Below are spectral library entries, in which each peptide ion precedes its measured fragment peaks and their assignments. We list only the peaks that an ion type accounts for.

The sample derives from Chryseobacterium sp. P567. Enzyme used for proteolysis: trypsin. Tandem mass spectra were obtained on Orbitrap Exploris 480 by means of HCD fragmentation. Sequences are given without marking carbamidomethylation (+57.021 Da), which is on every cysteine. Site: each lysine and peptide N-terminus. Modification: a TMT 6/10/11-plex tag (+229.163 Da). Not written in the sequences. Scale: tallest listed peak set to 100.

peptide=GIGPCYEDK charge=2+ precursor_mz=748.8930
MZ=136.076, intensity=3, label=imm. Y
MZ=230.170, intensity=100, label=intact tag
MZ=258.090, intensity=3, label=int. PC
MZ=259.197, intensity=7, label=a1
MZ=287.192, intensity=48, label=b1
MZ=315.112, intensity=5, label=int. GPC
MZ=372.281, intensity=46, label=a2
MZ=376.276, intensity=96, label=y1
MZ=400.276, intensity=47, label=b2
MZ=429.303, intensity=3, label=a3
MZ=457.297, intensity=31, label=b3
MZ=491.303, intensity=24, label=y2
MZ=520.749, intensity=5, label=y6++
MZ=620.344, intensity=17, label=y3
MZ=665.221, intensity=2, label=int. PCYED
MZ=686.384, intensity=7, label=a5
MZ=714.378, intensity=11, label=b5
MZ=739.888, intensity=13, label=precursor-H2O++
MZ=783.407, intensity=19, label=y4
MZ=849.447, intensity=11, label=a6
MZ=877.440, intensity=9, label=b6
MZ=943.440, intensity=8, label=y5
MZ=978.490, intensity=5, label=a7
MZ=1006.485, intensity=17, label=b7
MZ=1040.491, intensity=32, label=y6
MZ=1079.503, intensity=3, label=y7-H2O
MZ=1097.512, intensity=58, label=y7
MZ=1121.512, intensity=52, label=b8
MZ=1210.597, intensity=13, label=y8
Posterior probability: 0.99

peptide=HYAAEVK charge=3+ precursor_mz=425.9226
MZ=110.071, intensity=42, label=imm. H
MZ=115.087, intensity=3, label=int. AA-CO
MZ=136.076, intensity=90, label=imm. Y
MZ=143.082, intensity=3, label=int. AA
MZ=173.092, intensity=6, label=int. AE-CO
MZ=201.087, intensity=8, label=int. AE
MZ=230.170, intensity=78, label=intact tag
MZ=265.650, intensity=32, label=b2++
MZ=301.168, intensity=39, label=b3++
MZ=336.687, intensity=10, label=b4++
MZ=339.234, intensity=8, label=a1
MZ=367.229, intensity=94, label=b1
MZ=376.276, intensity=100, label=y1
MZ=401.210, intensity=3, label=b5++
MZ=475.344, intensity=46, label=y2
MZ=502.297, intensity=5, label=a2
MZ=530.292, intensity=30, label=b2
MZ=586.376, intensity=11, label=y3-H2O
MZ=601.330, intensity=23, label=b3
MZ=604.388, intensity=26, label=y3
MZ=672.366, intensity=17, label=b4
MZ=675.423, intensity=23, label=y4
MZ=773.416, intensity=3, label=a5
MZ=801.407, intensity=9, label=b5
Posterior probability: 0.90

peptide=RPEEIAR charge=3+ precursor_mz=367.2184
MZ=112.087, intensity=35, label=imm. R-NH3
MZ=158.092, intensity=33, label=y1-NH3
MZ=175.119, intensity=96, label=y1
MZ=193.639, intensity=39, label=b1++
MZ=199.108, intensity=10, label=int. PE-CO
MZ=227.103, intensity=11, label=int. PE
MZ=228.145, intensity=9, label=y2-H2O
MZ=229.130, intensity=23, label=y2-NH3
MZ=230.170, intensity=29, label=intact tag
MZ=233.653, intensity=13, label=b2-NH3++
MZ=246.156, intensity=70, label=y2
MZ=306.687, intensity=27, label=b3++
MZ=348.687, intensity=9, label=y6-H2O++
MZ=356.146, intensity=13, label=int. PEE
MZ=357.690, intensity=17, label=y6++
MZ=359.240, intensity=92, label=y3
MZ=371.208, intensity=100, label=b4++
MZ=427.751, intensity=48, label=b5++
MZ=463.271, intensity=36, label=b6++
MZ=466.298, intensity=8, label=b2-NH3
MZ=470.272, intensity=24, label=y4-H2O
MZ=471.261, intensity=34, label=y4-NH3
MZ=488.283, intensity=66, label=y4
MZ=595.340, intensity=41, label=b3-NH3
MZ=599.315, intensity=25, label=y5-H2O
MZ=617.326, intensity=30, label=y5
MZ=714.378, intensity=68, label=y6
MZ=724.382, intensity=28, label=b4-NH3
Posterior probability: 0.99

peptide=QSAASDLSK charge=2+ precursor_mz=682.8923
MZ=230.170, intensity=100, label=intact tag
MZ=330.234, intensity=29, label=a1
MZ=358.229, intensity=46, label=b1
MZ=376.276, intensity=29, label=y1
MZ=380.721, intensity=3, label=y5-H2O++
MZ=417.265, intensity=6, label=a2
MZ=445.261, intensity=24, label=b2
MZ=463.308, intensity=27, label=y2
MZ=488.303, intensity=10, label=a3
MZ=498.289, intensity=4, label=b3-H2O
MZ=516.298, intensity=26, label=b3
MZ=559.338, intensity=5, label=a4
MZ=576.392, intensity=53, label=y3
MZ=587.333, intensity=23, label=b4
MZ=673.889, intensity=38, label=precursor-H2O++
MZ=691.416, intensity=11, label=y4
MZ=778.453, intensity=26, label=y5
MZ=789.394, intensity=67, label=b6
MZ=849.488, intensity=24, label=y6
MZ=902.474, intensity=20, label=b7
MZ=920.522, intensity=19, label=y7
MZ=971.491, intensity=3, label=b8-H2O
MZ=989.514, intensity=16, label=b8
MZ=1007.553, intensity=50, label=y8
Posterior probability: 0.99